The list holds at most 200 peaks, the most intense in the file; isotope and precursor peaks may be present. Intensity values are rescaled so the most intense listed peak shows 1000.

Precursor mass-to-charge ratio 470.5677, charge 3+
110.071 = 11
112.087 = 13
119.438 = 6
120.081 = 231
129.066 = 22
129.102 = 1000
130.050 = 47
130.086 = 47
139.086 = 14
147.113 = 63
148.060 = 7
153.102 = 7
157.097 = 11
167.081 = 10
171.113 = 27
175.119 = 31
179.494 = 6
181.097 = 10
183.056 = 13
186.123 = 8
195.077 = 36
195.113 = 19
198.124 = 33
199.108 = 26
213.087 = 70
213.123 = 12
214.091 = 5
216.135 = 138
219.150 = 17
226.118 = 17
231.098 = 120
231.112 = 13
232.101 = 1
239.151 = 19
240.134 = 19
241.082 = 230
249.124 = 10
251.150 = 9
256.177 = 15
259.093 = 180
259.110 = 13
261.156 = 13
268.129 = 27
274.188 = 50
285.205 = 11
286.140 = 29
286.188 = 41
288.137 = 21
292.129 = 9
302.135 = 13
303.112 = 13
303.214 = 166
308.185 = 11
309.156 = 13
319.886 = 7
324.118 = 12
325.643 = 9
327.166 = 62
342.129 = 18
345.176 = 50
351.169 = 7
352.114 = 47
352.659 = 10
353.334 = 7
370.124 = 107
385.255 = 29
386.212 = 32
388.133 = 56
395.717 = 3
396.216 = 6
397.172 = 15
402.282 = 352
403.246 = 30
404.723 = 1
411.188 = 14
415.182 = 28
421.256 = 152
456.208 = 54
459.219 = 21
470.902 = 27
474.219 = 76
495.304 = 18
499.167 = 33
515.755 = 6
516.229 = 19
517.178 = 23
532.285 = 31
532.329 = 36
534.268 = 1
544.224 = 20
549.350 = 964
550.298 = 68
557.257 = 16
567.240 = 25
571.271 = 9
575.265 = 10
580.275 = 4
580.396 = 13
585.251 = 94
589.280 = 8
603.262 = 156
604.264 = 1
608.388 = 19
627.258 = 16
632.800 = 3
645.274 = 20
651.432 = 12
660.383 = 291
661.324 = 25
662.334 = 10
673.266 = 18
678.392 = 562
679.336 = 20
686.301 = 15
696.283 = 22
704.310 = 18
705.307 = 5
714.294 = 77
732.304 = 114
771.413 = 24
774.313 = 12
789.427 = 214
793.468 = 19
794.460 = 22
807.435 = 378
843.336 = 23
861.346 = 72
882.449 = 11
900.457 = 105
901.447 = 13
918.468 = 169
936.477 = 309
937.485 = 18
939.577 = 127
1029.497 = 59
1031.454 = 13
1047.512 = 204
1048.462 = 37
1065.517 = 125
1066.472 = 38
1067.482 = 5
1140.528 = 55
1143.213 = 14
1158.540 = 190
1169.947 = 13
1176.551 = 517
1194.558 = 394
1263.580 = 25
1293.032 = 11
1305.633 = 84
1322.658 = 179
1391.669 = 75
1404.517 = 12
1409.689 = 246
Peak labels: imm. R-NH3 at 112.087, imm. F at 120.081, y1-H2O at 129.102, y1-NH3 at 130.086, y1 at 147.113, b2-H2O at 198.124, b2-NH3 at 199.108, b2 at 216.135, internal EE-CO at 231.098, internal EE-CO iso1 at 232.101, internal EE-H2O at 241.082, internal VR at 256.177, internal EE at 259.093, y2-H2O at 285.205, y2-NH3 at 286.188, b5^2 at 302.135, y2 at 303.214, b3-H2O at 327.166, b3 at 345.176, internal EEE-H2O at 370.124, y3-NH3 at 385.255, internal EEE at 388.133, y3 at 402.282, internal FVR at 403.246, b4-H2O at 456.208, b4 at 474.219, internal KEEE at 516.229, internal EEEE at 517.178, internal EFVR at 532.285, y4-NH3 at 532.329, y4 at 549.350, a5 at 575.265, b5-H2O at 585.251, b5 at 603.262, b5 iso1 at 604.264, y5-H2O at 660.383, y5 at 678.392, a6 at 704.310, a6 iso1 at 705.307, b6-H2O at 714.294, b6 at 732.304, y6-H2O at 789.427, y6 at 807.435, b7-H2O at 843.336, b7 at 861.346, y7-H2O at 918.468, y7 at 936.477, y7 iso1 at 937.485, y8-H2O at 1047.512, y8 at 1065.517, y9-H2O at 1176.551, y9 at 1194.558, b10 at 1263.580, y10-NH3 at 1305.633, y10 at 1322.658, p at 1409.689
Likeliest peptide: SKEEEEEFVRK [99%]
Formula: C60H96N16O23
Calculated monoisotopic mass: 1408.6834 Da
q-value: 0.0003
Neutral mass: 1408.681 Da

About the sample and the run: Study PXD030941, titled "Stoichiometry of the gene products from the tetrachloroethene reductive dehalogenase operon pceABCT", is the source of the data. Digestion protease: trypsin. Source instrument: Orbitrap Exploris 480.